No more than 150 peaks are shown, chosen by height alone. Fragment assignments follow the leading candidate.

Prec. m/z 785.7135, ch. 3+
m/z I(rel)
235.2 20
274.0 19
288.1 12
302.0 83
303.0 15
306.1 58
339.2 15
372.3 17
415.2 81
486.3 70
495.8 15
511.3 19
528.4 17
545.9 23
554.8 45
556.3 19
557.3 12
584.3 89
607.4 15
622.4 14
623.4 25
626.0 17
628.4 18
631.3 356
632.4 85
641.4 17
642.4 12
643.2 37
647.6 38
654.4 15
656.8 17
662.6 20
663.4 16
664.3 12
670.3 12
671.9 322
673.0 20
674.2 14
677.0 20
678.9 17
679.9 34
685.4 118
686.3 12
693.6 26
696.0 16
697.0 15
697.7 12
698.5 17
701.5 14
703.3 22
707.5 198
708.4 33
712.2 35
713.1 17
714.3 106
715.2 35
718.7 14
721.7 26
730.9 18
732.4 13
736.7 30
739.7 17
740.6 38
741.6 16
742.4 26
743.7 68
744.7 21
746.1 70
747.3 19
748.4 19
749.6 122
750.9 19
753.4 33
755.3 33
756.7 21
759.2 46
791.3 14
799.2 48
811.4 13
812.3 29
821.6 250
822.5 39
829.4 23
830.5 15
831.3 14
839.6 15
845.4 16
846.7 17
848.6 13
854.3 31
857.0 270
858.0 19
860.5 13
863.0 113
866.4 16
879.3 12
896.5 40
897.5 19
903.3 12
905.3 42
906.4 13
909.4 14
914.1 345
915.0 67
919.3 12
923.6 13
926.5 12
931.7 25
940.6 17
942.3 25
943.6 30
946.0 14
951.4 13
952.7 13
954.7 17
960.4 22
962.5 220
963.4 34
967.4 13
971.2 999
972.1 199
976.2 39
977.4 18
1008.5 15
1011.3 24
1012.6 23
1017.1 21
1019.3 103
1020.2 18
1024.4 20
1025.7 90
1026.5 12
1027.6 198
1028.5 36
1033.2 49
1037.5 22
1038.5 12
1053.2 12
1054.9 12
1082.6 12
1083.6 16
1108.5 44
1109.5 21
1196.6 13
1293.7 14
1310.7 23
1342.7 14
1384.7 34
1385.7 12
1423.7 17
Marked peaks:
- b2, 302.0
- y2, 306.1
- b3, 415.2
- y8++, 486.3
- y9++, 554.8
- y10++, 623.4
- y5, 631.3
- y5 13C, 632.4
- b5, 643.2
- y11++, 671.9
- y18+++, 685.4
- y12++, 707.5
- b6, 714.3
- b6 13C, 715.2
- y14++, 821.6
- b7, 829.4
- b7 13C, 830.5
- y15++, 857.0
- b15++, 863.0
- y16++, 914.1
- b8, 942.3
- y17++, 971.2
- b18++, 1025.7
- y18++, 1027.6
- y9, 1108.5
- y9 13C, 1109.5
- b12, 1384.7
- b12 13C, 1385.7
What it could be:
* (fo)-C(cam)LLNNADLAPHHPKDPVEMR (strong)
Mods: formylation on the N-terminus and carbamidomethylation on C1
Chemical formula: C100H159N31O31S2
Calculated mass: 2354.1260 Da
Precursor error: -3.1 ppm
Explained intensity: 56%
Bonds covered: 13 of 19
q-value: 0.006
Neutral mass: 2354.119 Da

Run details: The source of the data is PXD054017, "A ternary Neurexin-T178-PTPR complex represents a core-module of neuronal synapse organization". The study's record names Mus musculus and Rattus norvegicus. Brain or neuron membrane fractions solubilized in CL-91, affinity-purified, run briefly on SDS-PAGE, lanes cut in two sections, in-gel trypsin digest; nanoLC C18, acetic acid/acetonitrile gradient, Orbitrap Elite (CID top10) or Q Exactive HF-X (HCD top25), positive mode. Conditions of this sample: material: brain membrane fraction; treatment: affinity purification with anti-PTPRS; method: Orbitrap Elite, CID top10. Digestion of the proteins employed trypsin. Precursor fragmentation: CID. Fragment m/z values are accurate only to about 0.5.